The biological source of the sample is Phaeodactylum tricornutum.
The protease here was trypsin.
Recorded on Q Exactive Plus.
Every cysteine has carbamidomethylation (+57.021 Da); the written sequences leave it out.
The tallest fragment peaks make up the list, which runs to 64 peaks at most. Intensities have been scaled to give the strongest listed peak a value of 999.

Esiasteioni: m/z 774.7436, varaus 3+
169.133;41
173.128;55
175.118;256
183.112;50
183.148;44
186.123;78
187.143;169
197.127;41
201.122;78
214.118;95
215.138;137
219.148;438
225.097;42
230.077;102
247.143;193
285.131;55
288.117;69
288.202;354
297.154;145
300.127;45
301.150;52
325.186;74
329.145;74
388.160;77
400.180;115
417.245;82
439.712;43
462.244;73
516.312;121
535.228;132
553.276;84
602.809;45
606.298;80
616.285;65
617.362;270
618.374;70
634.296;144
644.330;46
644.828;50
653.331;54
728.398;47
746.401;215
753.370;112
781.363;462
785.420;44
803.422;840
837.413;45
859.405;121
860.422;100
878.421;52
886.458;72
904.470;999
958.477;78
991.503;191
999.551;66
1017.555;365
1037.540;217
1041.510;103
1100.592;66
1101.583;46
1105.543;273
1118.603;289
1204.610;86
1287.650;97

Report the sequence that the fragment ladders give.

Converting the precursor at m/z 774.7436 (3+) to neutral mass gives 2321.209 Da.

From a start of water plus a proton (19.018), the y ions read from the C-terminal end:
y1 175.118: +156.100 = R
y2 288.202: +113.084 = L/I
y3 417.245: +129.043 = E
y4 516.312: +99.067 = V
y5 617.362: +101.050 = T
y6 746.401: +129.039 = E
y7 803.422: +57.021 = G
y8 904.470: +101.048 = T
y9 1017.555: +113.085 = L/I
y10 1118.603: +101.048 = T
The gap from the last y ion to the whole peptide (MH+) is 1203.61, which corresponds to an unread stretch

The b ladder begins at 1.007 (a proton) and is read from the N-terminus:
b2 247.143: +246.136 = maybe F + V; order not shown
b? 634.296: +387.153 = an unread stretch
b? 781.363: +147.067 = F
b? 878.421: +97.058 = P
b? 991.503: +113.082 = L/I
b? 1105.543: +114.040 = N
b? 1204.610: +99.067 = V

The steps fix [gap 246.136][gap 387.153]FPLNVTLTGETVELR, where a mass stands for residues that they leave open. Any L could be I.

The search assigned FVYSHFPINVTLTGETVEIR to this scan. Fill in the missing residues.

FV weighs 246.137, for the gap of 246.136.
YSH weighs 387.154, for the gap of 387.153.
The peptide's calculated mass is 2321.206 Da.

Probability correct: 0.99
Matched peaks: 175.12 = y1 | 288.20 = y2 | 417.25 = y3 | 516.31 = y4 | 617.36 = y5 | 746.40 = y6 | 803.42 = y7 | 904.47 = y8 | 1017.56 = y9 | 1118.60 = y10 | 247.14 = b2 | 634.30 = b5 | 781.36 = b6 | 878.42 = b7 | 439.71 = b7 2+ | 991.50 = b8 | 1105.54 = b9 | 553.28 = b9 2+ | 1204.61 = b10 | 602.81 = b10 2+ | 653.33 = b11 2+ | 728.40 = y6-H2O | 785.42 = y7-H2O | 886.46 = y8-H2O | 999.55 = y9-H2O | 1100.59 = y10-H2O | 1101.58 = y10-NH3 | 616.29 = b5-H2O | 1287.65 = b11-H2O | 644.33 = b11-H2O 2+ | 219.15 = a2 | 606.30 = a5 | 753.37 = a6 | 173.13 = internal VT-CO | 183.11 = internal VT-H2O | 186.12 = internal NV-CO | 187.14 = internal TL-CO | 197.13 = internal TL-H2O | 201.12 = internal VT | 214.12 = internal NV | 215.14 = internal TL | 225.10 = internal SH | 285.13 = internal HF | 288.12 = internal TGE | 325.19 = internal PIN | 388.16 = internal YSH | 535.23 = internal YSHF | 644.83 = b11-H2O 2+ 13C